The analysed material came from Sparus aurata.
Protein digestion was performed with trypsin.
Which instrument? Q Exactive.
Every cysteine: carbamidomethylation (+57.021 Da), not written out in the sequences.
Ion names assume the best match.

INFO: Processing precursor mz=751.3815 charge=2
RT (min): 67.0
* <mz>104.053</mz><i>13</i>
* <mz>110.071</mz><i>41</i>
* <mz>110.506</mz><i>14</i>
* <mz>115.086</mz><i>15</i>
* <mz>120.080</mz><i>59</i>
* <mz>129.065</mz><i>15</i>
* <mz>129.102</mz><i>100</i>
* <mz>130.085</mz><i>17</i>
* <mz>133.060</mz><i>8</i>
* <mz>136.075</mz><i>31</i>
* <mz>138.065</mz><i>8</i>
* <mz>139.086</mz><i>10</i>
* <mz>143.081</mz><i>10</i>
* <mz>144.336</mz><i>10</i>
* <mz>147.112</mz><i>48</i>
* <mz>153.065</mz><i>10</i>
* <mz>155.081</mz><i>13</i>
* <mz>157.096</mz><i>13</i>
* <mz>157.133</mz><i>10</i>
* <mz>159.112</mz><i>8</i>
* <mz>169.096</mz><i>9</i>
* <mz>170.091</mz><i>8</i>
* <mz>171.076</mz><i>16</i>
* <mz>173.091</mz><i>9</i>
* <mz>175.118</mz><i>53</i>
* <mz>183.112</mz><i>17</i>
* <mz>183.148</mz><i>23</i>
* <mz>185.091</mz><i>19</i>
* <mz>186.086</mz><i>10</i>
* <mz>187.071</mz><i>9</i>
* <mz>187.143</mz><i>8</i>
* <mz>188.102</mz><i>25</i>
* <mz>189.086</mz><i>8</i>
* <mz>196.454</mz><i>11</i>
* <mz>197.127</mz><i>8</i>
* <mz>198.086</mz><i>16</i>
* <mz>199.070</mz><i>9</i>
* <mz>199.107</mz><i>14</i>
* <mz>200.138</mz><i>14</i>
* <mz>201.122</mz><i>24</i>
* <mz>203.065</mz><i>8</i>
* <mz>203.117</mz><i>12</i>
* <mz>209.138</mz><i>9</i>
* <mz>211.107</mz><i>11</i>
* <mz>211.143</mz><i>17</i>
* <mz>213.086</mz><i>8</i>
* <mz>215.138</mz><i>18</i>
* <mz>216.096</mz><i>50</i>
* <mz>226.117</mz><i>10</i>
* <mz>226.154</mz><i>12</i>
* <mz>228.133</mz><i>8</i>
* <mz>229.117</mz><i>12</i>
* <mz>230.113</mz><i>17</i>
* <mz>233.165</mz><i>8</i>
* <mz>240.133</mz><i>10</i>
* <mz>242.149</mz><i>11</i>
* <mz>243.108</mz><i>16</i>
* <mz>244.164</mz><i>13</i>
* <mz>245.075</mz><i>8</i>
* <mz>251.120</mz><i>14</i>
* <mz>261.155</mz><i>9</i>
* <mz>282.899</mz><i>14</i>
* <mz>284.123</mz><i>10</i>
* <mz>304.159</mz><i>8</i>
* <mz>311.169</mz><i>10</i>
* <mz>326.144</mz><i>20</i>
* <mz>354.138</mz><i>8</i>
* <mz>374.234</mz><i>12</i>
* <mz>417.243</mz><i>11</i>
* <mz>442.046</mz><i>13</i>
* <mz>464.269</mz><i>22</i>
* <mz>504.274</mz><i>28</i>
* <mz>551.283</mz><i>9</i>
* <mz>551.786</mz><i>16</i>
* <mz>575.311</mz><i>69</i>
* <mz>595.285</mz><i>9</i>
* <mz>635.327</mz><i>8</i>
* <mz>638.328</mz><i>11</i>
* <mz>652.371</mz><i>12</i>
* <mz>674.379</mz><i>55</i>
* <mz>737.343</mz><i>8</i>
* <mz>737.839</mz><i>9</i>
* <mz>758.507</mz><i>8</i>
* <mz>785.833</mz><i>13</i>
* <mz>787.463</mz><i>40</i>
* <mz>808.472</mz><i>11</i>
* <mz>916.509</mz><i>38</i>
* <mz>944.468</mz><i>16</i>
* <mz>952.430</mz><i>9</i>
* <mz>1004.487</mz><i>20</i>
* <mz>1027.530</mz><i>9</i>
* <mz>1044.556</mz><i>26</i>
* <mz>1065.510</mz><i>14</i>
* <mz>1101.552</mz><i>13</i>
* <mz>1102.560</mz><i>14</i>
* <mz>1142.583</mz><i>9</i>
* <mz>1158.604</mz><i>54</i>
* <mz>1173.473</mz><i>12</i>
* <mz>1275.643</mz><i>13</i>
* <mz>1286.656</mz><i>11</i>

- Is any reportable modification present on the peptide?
  No, there is none to report.

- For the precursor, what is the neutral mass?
  Applying (m/z − 1.00728) × 2 yields 1500.748 Da.

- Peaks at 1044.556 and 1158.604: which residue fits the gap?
  The peaks are 114.048 apart, matching asparagine (N) with residue mass 114.043.

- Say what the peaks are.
  175.118: y1 +R, 304.159: y2 +E, 417.243: y3 +L, 504.274: y4 +S, 575.311: y5 +A, 674.379: y6 +V, 787.463: y7 +L, 916.509: y8 +E, 1044.556: y9 +Q, 1158.604: y10 +N, 1286.656: y11 +Q, 216.096: b2 +NT, 1027.530: y9-17, 635.327: y11-17(2+), 198.086: b2-18, 199.070: b2-17, 326.144: b3-18, 188.102: a2

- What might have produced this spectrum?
  NTQNQELVASLER (very high)

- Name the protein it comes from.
  Ataxin-10 (atxn10, A0A671VHE8), residues 439 to 451.

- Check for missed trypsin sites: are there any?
  No missed sites.

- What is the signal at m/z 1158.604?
  m/z 1158.604, ion y10, the last 10 residues (NQELVASLER), charge 1+.

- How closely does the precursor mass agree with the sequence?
  The m/z calculates to 751.3839, so the error is -3.2 ppm.